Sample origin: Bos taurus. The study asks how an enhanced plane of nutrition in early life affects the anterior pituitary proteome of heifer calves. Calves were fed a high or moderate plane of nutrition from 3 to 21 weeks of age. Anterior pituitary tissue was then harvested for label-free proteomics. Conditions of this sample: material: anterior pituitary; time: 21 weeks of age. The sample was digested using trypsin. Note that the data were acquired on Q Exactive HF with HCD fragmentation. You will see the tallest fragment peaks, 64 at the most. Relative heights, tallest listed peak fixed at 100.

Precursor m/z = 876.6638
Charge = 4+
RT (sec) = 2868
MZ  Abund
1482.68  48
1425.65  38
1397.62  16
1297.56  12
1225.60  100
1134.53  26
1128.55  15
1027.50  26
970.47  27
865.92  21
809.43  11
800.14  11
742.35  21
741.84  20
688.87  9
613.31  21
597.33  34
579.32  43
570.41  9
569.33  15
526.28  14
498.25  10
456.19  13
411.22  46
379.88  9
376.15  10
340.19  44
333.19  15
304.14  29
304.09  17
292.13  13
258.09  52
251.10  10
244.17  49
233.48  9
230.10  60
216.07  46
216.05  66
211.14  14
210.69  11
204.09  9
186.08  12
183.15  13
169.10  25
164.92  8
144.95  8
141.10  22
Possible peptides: {"APLESVPTGRPYSPYDYQPC[Carbamidomethyl]PTGPNQSYHPK": "90%"}
Calculated monoisotopic mass: 3502.6252 Da; Mass error: +0.3 ppm; Cleavages seen: 11 of 30; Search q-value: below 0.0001; Protein: Tensin-1 (TNS1, Q9GLM4); Precursor neutral mass: 3502.626 Da; Residues whose order the peaks leave open: A1-P2, L3-E4, P7-D16, Y17-Q18, P19-C20, P24-H29, P30-K31
Assigned peaks:
mz,ion
141.10,a2
169.10,b2
183.15,int(PL-CO)
211.14,int(PL)
230.10,int(PC[Carbamidomethyl]-CO)
244.17,y2
251.10,int(YS)
258.09,int(PC[Carbamidomethyl])
292.13,int(YQ)
340.19,int(PLE)
376.15,int(PYD)
411.22,b4
456.19,int(PC[Carbamidomethyl]PT)
498.25,b5
526.28,int(PLESV)
569.33,a6
579.32,b6-H2O
597.33,b6
613.31,y11++
741.84,y13++
742.35,y6-NH3
865.92,b16++
970.47,y8
1027.50,y9
1128.55,y10
1225.60,y11
1482.68,y13